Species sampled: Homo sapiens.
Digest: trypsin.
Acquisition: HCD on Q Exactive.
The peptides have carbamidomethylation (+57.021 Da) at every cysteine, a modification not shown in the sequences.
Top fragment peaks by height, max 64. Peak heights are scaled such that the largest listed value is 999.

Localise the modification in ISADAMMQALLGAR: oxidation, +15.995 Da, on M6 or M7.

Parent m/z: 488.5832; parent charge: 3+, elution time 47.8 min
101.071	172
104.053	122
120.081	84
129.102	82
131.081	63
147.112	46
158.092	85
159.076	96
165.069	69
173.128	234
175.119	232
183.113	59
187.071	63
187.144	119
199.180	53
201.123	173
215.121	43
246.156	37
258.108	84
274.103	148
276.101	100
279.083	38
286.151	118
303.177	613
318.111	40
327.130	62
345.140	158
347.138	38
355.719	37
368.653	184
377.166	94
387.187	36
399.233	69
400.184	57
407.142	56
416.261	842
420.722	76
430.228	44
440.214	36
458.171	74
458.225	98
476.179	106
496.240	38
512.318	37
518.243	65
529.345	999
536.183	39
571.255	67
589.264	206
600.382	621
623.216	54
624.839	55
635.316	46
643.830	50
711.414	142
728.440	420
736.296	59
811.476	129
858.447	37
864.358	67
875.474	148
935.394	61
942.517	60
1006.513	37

The modification is placed on M7, which gives ISADAMM(ox)QALLGAR. The observation of b6 at 589.264 and y8 at 875.474 is consistent with M7 and inconsistent with M6.

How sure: almost certain
Fragment ions: 101.071 [Imm-Q]; 104.053 [Imm-M]; 131.081 [internal SA-CO]; 158.092 [y1-NH3]; 159.076 [internal SA]; 173.128 [a2]; 175.119 [y1]; 183.113 [b2-H2O]; 187.071 [internal AD]; 201.123 [b2]; 246.156 [y2]; 258.108 [internal ADA]; 274.103 [internal SAD]; 276.101 [internal M(ox)Q]; 279.083 [internal MM(ox)]; 286.151 [y3-NH3]; 303.177 [y3]; 318.111 [internal DAM]; 345.140 [internal SADA]; 347.138 [internal M(ox)QA]; 387.187 [b4]; 399.233 [y4-NH3]; 407.142 [internal MM(ox)Q]; 416.261 [y4]; 430.228 [a5]; 440.214 [b5-H2O]; 458.225 [b5]; 512.318 [y5-NH3]; 529.345 [y5]; 571.255 [b6-H2O]; 589.264 [b6]; 600.382 [y6]; 711.414 [y7-NH3]; 728.440 [y7]; 736.296 [b7]; 811.476 [y8-CH4SO]; 858.447 [y8-NH3]; 864.358 [b8]; 875.474 [y8]; 935.394 [b9]; 942.517 [y9-CH4SO]; 1006.513 [y9]